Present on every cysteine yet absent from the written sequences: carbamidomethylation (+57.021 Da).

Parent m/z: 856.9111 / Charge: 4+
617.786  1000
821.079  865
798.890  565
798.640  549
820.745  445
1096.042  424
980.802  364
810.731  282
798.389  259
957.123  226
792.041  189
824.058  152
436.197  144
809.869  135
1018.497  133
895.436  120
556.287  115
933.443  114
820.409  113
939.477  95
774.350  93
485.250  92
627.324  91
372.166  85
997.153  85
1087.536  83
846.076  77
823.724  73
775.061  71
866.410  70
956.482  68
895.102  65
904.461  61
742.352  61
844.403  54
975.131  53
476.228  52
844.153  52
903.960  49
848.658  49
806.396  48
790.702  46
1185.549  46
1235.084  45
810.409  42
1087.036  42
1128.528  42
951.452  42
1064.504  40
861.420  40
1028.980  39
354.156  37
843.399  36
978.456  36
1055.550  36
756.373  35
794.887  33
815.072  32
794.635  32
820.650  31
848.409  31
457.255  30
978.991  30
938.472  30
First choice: FSHLAADTIVNGAATSHLAPTDPADRLMDTCR (0.99)
Theoretical neutral mass: 3423.6300 Da; Mass error: -4.3 ppm; Share of listed intensity explained: 70%; Bond coverage: 19 of 31; From protein: Huntingtin-interacting protein 1-related protein (Hip1r, Q9JKY5); Location: 695-726; Stretches of unproven order: F1-S2, G12-A13, S16-H17, P20-D22, P23-D25, R26-D29, T30-R32
Peak annotations: 436.197 (y3), 951.452 (y7), 476.228 (y7^2+), 617.786 (y10^2+), 774.350 (y13^2+), 809.869 (y14^2+), 866.410 (y15^2+), 978.456 (y17^2+), 1028.980 (y18^2+), 1064.504 (y19^2+), 1128.528 (y21^2+), 1185.549 (y22^2+), 790.702 (y22^3+), 1235.084 (y23^2+), 823.724 (y23^3+), 861.420 (y24^3+), 895.102 (y25^3+), 933.443 (y26^3+), 957.123 (y27^3+), 980.802 (y28^3+), 1018.497 (y29^3+), 798.389 (y30^4+), 372.166 (b3), 485.250 (b4), 556.287 (b5), 627.324 (b6), 742.352 (b7), 843.399 (b8), 956.482 (b9), 1055.550 (b10), 903.960 (b18^2+), 939.477 (b19^2+), 1096.042 (b22^2+), 997.153 (b29^3+), 354.156 (b3-18), 938.472 (b9-18), 978.991 (b20-18^2+), 1087.036 (b22-18^2+), 1087.536 (b22-17^2+), 457.255 (a4), 798.640 (y30^4+ 13C), 798.890 (y30^4+ 13C2), 824.058 (y23^3+ 13C), 895.436 (y25^3+ 13C), 904.461 (b18^2+ 13C)

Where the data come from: Source organism: Mus musculus. Cross-linking mass spectrometry of mouse hippocampal synaptosomes cross-linked with DSSO to map synaptic protein complexes. Three biologically independent replicates were analysed, each fractionated by strong cation exchange. Sample conditions: material: hippocampal synaptosomes; treatment: DSSO cross-linking. The peptides result from digestion with trypsin. Data were collected with CID fragmentation on LTQ Orbitrap.